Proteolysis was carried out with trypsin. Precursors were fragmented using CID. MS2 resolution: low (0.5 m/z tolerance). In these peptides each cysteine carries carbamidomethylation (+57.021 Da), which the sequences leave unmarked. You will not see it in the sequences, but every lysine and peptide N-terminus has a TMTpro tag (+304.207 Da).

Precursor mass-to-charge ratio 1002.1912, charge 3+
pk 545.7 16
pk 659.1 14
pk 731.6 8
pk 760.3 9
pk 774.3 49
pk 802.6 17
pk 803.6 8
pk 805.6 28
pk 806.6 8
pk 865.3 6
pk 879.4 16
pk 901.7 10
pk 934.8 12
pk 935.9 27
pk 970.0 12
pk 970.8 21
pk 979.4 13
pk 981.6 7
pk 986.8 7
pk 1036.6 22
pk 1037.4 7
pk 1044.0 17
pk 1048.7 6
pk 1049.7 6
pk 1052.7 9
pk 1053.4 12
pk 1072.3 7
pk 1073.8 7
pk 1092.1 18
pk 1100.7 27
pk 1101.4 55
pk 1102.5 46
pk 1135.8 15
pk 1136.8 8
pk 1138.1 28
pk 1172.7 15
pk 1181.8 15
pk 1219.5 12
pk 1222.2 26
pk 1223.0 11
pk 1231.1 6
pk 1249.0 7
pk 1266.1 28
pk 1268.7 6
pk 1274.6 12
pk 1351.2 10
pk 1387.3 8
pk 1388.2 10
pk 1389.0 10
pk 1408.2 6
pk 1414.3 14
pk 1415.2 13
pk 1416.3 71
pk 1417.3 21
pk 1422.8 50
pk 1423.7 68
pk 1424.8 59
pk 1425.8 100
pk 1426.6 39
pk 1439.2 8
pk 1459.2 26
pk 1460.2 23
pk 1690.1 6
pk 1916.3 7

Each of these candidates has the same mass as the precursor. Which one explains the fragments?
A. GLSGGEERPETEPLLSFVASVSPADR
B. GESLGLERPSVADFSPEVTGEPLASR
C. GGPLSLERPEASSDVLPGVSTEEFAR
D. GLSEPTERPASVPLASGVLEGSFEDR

A

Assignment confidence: 99%
Assignments:
731.6,y7
802.6,y8
901.7,y9
1048.7,y10
1135.8,y11
1249.0,y12
1459.2,y14
1100.7,y20^2
805.6,b6
934.8,b7
659.1,b10^2
774.3,b12^2
879.4,b14^2
935.9,b15^2
979.4,b16^2
1052.7,b17^2
1231.1,b21^2
1274.6,b22^2
1073.8,b8-17
1044.0,b17-18^2
803.6,y8 13C
806.6,b6 13C
1136.8,y11 13C
1460.2,y14 13C